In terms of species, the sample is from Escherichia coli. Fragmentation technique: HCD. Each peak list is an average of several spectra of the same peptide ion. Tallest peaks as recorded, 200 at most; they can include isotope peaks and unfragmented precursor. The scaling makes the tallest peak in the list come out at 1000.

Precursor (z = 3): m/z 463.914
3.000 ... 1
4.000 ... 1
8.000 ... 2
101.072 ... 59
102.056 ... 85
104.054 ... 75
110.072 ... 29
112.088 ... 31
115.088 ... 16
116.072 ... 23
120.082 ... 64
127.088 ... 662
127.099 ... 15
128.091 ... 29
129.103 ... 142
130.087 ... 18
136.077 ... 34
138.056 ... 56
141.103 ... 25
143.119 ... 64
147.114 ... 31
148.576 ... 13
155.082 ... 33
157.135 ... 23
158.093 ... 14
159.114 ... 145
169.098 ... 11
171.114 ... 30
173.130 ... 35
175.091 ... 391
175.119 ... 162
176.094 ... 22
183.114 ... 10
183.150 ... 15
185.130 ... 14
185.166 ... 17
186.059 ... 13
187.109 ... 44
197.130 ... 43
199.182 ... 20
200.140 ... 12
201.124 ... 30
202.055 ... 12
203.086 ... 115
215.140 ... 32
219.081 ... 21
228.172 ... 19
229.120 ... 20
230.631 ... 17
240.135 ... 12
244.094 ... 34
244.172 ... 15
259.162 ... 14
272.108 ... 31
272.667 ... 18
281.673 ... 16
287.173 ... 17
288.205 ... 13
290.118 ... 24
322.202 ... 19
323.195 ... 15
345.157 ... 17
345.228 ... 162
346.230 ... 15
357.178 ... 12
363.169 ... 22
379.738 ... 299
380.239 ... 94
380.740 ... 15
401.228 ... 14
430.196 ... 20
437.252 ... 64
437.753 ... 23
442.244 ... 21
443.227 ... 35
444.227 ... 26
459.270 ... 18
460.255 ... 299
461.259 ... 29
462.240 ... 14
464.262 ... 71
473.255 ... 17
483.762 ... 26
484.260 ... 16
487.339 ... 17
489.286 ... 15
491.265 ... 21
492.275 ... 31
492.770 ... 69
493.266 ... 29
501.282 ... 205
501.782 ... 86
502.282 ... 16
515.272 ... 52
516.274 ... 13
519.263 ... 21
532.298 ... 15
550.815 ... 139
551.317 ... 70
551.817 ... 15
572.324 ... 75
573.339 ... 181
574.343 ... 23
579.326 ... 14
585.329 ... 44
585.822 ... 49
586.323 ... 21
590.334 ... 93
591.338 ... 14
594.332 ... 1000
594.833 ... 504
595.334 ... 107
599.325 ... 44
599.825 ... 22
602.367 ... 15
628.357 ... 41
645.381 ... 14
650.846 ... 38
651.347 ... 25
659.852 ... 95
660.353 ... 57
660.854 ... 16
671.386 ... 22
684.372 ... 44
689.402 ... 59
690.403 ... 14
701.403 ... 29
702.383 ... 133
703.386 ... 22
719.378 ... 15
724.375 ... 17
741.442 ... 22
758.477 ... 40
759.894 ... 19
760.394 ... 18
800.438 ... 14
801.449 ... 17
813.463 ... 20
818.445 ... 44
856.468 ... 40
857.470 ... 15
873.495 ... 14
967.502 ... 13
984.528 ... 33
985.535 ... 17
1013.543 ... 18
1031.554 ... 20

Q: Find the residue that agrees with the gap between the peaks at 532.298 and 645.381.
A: The distance between the peaks is 113.083, which fits the residue mass of leucine or isoleucine (L/I), 113.084.

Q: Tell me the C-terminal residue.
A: Arginine, written R.

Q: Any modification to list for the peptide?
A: Negative.

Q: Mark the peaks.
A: 101.072: imm. Q | 104.054: imm. M | 112.088: imm. R-17 | 158.093: y1-17 | 159.114: int SV-28 | 169.098: int SV-18 | 175.091: a2 | 175.119: y1 | 176.094: a2 iso1 | 187.109: int SV | 201.124: int DL-28 | 203.086: b2 | 219.081: int MS | 229.120: int DL | 244.094: int QD | 272.108: b3-18 | 290.118: b3 | 323.195: y5^2 | 357.178: int QDL | 379.738: y6^2 | 380.239: y6^2 iso1 | 380.740: y6^2 iso2 | 401.228: y3-17 | 430.196: int SVQD | 437.252: y7^2 | 437.753: y7^2 iso1 | 492.275: y8-18^2 | 492.770: y8-17^2 | 493.266: y8-17^2 iso1 | 501.282: y8^2 | 501.782: y8^2 iso1 | 502.282: y8^2 iso2 | 515.272: y4-17 | 516.274: y4-17 iso1 | 532.298: y4 | 550.815: y9^2 | 551.317: y9^2 iso1 | 551.817: y9^2 iso2 | 585.329: y10-18^2 | 585.822: y10-17^2 | 586.323: y10-17^2 iso1 | 594.332: y10^2 | 594.833: y10^2 iso1 | 595.334: y10^2 iso2 | 628.357: y5-17 | 645.381: y5 | 650.846: y11-18^2 | 651.347: y11-18^2 iso1 | 659.852: y11^2 | 660.353: y11^2 iso1 | 660.854: y11^2 iso2 | 741.442: y6-17 | 856.468: y7-17 | 857.470: y7-17 iso1 | 873.495: y7 | 984.528: y8-17 | 985.535: y8-17 iso1

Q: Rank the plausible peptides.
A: AMSVQDLLNSRR
Confidence: almost certain, 99%

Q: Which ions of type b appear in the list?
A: b2 and b3.

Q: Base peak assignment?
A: At m/z 594.332: y10^2, corresponding to the last 10 residues (SVQDLLNSRR), charge 2+.

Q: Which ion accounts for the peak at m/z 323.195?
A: It is y5^2 at m/z 323.195: the last 5 residues (LNSRR), charge 2+.